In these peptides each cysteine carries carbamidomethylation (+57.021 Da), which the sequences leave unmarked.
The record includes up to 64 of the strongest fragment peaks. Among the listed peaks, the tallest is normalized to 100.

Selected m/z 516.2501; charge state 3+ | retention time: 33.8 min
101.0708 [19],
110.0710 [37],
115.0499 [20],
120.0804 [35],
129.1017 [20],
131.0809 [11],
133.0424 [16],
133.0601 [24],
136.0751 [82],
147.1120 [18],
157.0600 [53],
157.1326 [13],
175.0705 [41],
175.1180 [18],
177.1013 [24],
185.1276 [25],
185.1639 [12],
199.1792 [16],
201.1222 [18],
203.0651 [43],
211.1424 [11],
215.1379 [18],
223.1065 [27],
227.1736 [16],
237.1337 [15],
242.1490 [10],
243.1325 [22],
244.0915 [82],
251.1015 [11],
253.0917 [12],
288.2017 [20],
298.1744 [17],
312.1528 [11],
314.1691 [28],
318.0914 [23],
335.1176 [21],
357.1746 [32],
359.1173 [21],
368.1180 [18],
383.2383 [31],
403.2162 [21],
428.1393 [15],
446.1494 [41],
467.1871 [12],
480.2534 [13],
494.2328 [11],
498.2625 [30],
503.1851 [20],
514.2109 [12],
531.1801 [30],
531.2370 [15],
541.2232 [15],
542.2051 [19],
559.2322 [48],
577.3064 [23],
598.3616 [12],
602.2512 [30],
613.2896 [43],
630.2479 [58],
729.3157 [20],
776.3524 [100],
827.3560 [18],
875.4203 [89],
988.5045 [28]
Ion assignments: 147.1120 = y1; 383.2383 = y3; 498.2625 = y4; 613.2896 = y5; 776.3524 = y6; 875.4203 = y7; 988.5045 = y8; 203.0651 = b2; 318.0914 = b3; 446.1494 = b4; 559.2322 = b5; 129.1017 = y1-H2O; 480.2534 = y4-H2O; 428.1393 = b4-H2O; 541.2232 = b5-H2O; 542.2051 = b5-NH3; 175.0705 = a2; 531.2370 = a5; 199.1792 = int(LI-CO); 227.1736 = int(LI); 237.1337 = int(HV); 242.1490 = int(QL); 244.0915 = int(DQ); 253.0917 = int(DH); 357.1746 = int(DQL); 359.1173 = int(DDQ); 368.1180 = int(DDH); 467.1871 = int(DDHV); 531.1801 = int(YDDH); 101.0708 = Imm-Q; 110.0710 = Imm-H; 136.0751 = Imm-Y
Peptide: SDDQLIVYDDHVK [confident]
Calculated monoisotopic mass: 1545.7311 Da; Cleavages seen: 10 of 12; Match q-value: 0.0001; Neutral mass: 1545.728 Da

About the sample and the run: Species of origin: Actinia fragacea. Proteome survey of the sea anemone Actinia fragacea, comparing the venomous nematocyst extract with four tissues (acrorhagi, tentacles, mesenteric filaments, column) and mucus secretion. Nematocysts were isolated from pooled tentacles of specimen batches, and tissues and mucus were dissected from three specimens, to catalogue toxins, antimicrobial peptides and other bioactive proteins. Conditions of this sample: extract: SDT buffer protein extract, trypsin digest. Protease: trypsin. Spectra were recorded on Q Exactive HF using HCD fragmentation.